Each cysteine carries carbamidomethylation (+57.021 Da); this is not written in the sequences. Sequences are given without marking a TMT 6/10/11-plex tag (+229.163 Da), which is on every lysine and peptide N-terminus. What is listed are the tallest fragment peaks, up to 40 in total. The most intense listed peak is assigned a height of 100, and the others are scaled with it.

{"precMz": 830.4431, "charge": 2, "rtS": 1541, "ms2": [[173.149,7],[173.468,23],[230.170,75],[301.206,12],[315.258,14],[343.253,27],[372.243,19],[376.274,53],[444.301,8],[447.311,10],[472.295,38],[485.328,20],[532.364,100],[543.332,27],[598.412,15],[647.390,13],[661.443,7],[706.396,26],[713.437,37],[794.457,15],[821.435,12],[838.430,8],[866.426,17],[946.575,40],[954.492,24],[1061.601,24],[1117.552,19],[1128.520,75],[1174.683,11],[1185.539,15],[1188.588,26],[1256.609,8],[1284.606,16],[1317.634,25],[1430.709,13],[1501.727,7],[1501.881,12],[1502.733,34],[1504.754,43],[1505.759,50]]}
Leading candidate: LEAYCFDGVK
Assignment confidence: 99%
Molecular formula: C70[13C]8H120N14[15N]2O21S
Monoisotopic mass: 1658.8744 Da
Mass error: -1.6 ppm
Share of listed intensity explained: 63%
Bond coverage: 9 of 9
Protein match: Eukaryotic translation initiation factor 1A (CTHT_0012590, G0S174)
Taxon: Chaetomium thermophilum
Order not shown by the fragments: none
Peak assignments:
m/z 230.170: cleaved tag
m/z 315.258: a1
m/z 343.253: b1
m/z 376.274: y1
m/z 444.301: a2
m/z 472.295: b2
m/z 532.364: y3
m/z 543.332: b3
m/z 647.390: y4
m/z 706.396: b4
m/z 794.457: y5
m/z 821.435: precursor-H2O²⁺
m/z 838.430: a5
m/z 866.426: b5
m/z 954.492: y6
m/z 1117.552: y7
m/z 1128.520: b7
m/z 1185.539: b8
m/z 1188.588: y8
m/z 1256.609: a9
m/z 1284.606: b9
m/z 1317.634: y9

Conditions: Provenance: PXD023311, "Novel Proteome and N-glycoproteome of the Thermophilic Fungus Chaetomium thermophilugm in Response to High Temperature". Taxonomy: Thermochaetoides thermophila. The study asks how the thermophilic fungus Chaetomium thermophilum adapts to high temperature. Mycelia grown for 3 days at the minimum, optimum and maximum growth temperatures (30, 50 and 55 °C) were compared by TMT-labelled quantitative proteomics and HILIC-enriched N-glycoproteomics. Digestion enzyme: trypsin. These are HCD spectra acquired on Q Exactive Plus.